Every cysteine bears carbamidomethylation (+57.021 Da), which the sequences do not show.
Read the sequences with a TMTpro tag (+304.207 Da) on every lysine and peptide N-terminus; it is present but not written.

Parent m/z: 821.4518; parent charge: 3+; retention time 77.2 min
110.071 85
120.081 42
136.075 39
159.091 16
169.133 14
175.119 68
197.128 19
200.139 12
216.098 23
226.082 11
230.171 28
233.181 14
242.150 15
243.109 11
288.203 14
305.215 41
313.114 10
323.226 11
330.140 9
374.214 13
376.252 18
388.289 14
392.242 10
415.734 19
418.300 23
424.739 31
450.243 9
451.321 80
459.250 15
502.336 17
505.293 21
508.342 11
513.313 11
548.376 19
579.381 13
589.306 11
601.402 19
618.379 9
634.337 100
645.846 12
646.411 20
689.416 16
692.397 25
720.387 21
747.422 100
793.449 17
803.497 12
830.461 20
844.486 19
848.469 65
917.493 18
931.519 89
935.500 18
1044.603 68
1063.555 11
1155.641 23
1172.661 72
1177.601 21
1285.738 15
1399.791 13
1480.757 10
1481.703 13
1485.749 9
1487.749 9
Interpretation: AEELTSQNIQLSNEVTLLR
Match confidence: very high, 99%
Modifications: only the fixed ones; Molecular formula: C99[13C]7H181N27[15N]2O37; Error: -0.5 ppm; Cleavages seen: 16 of 18; Taxon: Homo sapiens; Precursor neutral mass: 2461.334 Da; Stretches of unproven order: N13-E14, T16-L17
Fragment assignments: y1 (175.119) | SQ internal (216.098) | IQ internal (242.150) | QN internal (243.109) | y2 (288.203) | intact tag (305.215) | SQN internal (330.140) | b1 (376.252) | y4 (502.336) | b2 (505.293) | y5 (601.402) | b3 (634.337) | b4 (747.422) | b5-H2O (830.461) | y7 (844.486) | b5 (848.469) | b6-H2O (917.493) | y8 (931.519) | b6 (935.500) | y9 (1044.603) | b7 (1063.555) | y10-NH3 (1155.641) | y10 (1172.661) | b8 (1177.601) | y11 (1285.738) | y12 (1399.791)

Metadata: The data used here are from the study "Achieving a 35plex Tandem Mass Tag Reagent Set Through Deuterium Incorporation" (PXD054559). Organism(s): Homo sapiens. Experimental condition: material: cells. Digestion of the proteins employed trypsin. The data were collected using HCD fragmentation.